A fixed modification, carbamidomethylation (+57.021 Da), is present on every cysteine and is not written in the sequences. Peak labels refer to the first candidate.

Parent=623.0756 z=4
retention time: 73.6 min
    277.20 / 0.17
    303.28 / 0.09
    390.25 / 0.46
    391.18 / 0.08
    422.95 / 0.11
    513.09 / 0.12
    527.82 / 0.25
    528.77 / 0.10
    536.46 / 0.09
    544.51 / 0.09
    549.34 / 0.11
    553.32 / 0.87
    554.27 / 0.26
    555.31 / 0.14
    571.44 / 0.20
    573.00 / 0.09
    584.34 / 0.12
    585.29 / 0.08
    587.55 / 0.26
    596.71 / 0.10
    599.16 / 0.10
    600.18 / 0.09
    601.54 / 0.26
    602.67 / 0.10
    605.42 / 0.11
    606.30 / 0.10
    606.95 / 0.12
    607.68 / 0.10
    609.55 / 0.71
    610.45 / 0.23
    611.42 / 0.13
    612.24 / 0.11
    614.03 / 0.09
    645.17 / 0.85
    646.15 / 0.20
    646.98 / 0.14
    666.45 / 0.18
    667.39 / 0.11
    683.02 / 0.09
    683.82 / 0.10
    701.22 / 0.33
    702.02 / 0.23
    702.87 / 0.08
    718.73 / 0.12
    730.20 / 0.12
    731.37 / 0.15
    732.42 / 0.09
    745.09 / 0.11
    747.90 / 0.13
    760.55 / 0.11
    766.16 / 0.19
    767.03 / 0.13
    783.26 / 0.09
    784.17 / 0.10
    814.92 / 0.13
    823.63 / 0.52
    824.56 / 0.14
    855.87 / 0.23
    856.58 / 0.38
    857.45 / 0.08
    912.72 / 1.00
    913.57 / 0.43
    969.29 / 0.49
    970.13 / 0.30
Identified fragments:
ion	m/z
y6++	390.25
y9++	609.55
y10++	645.17
y11++	701.22
y12++	766.16
y13++	823.63
b6	584.34
b7	731.37
b8++	422.95
b11++	601.54
b15++	855.87
b7 iso1	732.42
Putative IDs:
- AKTDPAFLDELAYFQRDYIGR [very high]
PTMs: none; Error: +13.9 ppm; Matched intensity: 30%; Bond coverage: 8 of 20; Precursor neutral mass: 2488.273 Da

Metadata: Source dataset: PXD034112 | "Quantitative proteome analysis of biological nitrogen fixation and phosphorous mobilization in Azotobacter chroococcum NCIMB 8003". Sample details: organism: Azotobacter chroococcum; strain: NCIMB 8003; material: cells. Digested with trypsin. Spectra were acquired by CID fragmentation; the instrument was Orbitrap Fusion. Fragments were measured at unit resolution, so match them within 0.5 m/z.